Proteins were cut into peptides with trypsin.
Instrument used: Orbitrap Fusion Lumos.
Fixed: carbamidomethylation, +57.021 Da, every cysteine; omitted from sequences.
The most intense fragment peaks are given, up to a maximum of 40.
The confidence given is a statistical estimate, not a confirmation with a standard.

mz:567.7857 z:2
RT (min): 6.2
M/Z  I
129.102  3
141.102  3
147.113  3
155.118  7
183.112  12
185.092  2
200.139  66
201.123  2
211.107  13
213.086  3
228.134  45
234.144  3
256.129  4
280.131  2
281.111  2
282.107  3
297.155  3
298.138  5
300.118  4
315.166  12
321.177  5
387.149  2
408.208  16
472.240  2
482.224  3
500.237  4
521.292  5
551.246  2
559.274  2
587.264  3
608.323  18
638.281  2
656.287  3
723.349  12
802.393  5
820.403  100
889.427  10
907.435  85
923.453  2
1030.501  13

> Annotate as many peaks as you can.
y1+ +K (147.113), y2+ +S (234.144), y3+ +S (321.177), y4+ +S (408.208), y5+ +L (521.292), y6+ +S (608.323), y7+ +D (723.349), y8+ +P (820.403), y9+ +S (907.435), b2+ +NL (228.134), b3+ +S (315.166), y1-H2O+ (129.102), y8-H2O+ (802.393), y9-H2O+ (889.427), b2-NH3+ (211.107), b3-H2O+ (297.155), b3-NH3+ (298.138), a2+ (200.139), prec-NH3++ (559.274), int. LS-H2O (183.112), int. SP (185.092), int. LS (201.123), int. PD (213.086), int. SPD-H2O (282.107), int. SPD (300.118), int. SPDS (387.149), int. PDSLS (500.237), int. PDSLSS (587.264)

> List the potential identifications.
{"NLSPDSLSSSK": "99%"}

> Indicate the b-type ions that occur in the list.
b2 and b3.

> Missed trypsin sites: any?
No site was missed.